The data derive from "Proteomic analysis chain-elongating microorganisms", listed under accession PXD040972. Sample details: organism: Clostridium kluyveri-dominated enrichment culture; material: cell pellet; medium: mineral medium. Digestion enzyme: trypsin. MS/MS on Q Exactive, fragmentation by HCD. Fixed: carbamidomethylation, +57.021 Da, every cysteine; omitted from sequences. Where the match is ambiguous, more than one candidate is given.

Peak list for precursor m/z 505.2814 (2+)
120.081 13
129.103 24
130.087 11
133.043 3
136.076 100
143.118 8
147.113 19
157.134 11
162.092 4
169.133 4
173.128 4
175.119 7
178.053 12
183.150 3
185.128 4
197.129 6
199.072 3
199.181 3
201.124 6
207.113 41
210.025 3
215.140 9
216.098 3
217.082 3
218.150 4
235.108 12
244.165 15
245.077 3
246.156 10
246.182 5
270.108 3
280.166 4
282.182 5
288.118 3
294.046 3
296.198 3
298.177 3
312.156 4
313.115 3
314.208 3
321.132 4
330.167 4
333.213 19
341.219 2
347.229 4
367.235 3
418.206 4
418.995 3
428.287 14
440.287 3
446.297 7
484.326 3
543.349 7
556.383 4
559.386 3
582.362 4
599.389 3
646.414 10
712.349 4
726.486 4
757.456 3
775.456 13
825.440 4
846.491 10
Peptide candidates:
* YAESLISVK	99%
PTMs: none | Backbone bonds with an ion: 8 of 8
Matched peaks: {"147.113": "y1", "246.182": "y2", "333.213": "y3", "446.297": "y4", "559.386": "y5", "646.414": "y6", "775.456": "y7", "846.491": "y8", "235.108": "b2", "129.103": "y1-H2O", "130.087": "y1-NH3", "428.287": "y4-H2O", "215.140": "y4-NH3(2+)", "207.113": "a2", "173.128": "int(SL-CO)", "199.072": "int(ES-H2O)", "201.124": "int(SL)", "217.082": "int(ES)", "270.108": "int(AES-H2O)", "288.118": "int(AES)", "296.198": "int(SLI-H2O)", "312.156": "int(ESL-H2O)", "314.208": "int(SLI)", "330.167": "int(ESL)", "136.076": "imm Y"}